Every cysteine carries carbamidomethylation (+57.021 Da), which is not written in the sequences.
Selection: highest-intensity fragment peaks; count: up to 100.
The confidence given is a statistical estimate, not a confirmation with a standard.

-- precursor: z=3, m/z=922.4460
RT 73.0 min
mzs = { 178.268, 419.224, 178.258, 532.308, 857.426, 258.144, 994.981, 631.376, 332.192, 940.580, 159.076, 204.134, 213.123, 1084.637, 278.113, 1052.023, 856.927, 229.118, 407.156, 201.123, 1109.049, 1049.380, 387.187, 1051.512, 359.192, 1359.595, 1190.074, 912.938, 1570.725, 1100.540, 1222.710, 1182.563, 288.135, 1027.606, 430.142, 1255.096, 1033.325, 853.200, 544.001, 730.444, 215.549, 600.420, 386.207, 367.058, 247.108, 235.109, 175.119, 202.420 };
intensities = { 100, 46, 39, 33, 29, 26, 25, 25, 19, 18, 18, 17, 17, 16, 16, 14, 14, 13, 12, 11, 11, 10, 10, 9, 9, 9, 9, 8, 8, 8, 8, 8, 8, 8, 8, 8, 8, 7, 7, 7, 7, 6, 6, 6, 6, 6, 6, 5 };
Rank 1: SAVEYNIFEGME[Methyl]CHGSPLVVISQGK (moderate); else SAVEYNIFE[Methyl]GMECHGSPLVVISQGK (very weak)
Neutral mass: 2764.316 Da
Peaks accounted for, taking the likeliest candidate: [(419.224, "y4"), (532.308, "y5"), (258.144, "b3"), (994.981, "y18++"), (631.376, "y6"), (332.192, "y3"), (940.580, "y9"), (159.076, "b2"), (204.134, "y2"), (1084.637, "y11"), (278.113, "int. YN"), (856.927, "y16++"), (229.118, "int. VE"), (407.156, "int. EYN"), (201.123, "int. IS"), (387.187, "b4"), (359.192, "a4"), (1190.074, "y21++"), (912.938, "y17-NH3++"), (1027.606, "y10"), (730.444, "y7")]

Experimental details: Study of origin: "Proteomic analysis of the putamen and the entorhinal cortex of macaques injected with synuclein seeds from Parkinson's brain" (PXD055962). Putamen and entorhinal cortex patches lysed in RIPA; 5 µg protein short SDS-PAGE, in-gel trypsin digestion, peptide extraction; label-free LC-MS/MS on Orbitrap Fusion Lumos. Experimental condition: organism: Papio (baboon). Proteins were proteolysed with trypsin. For these measurements the instrument was Orbitrap Fusion Lumos and fragmentation was done by HCD.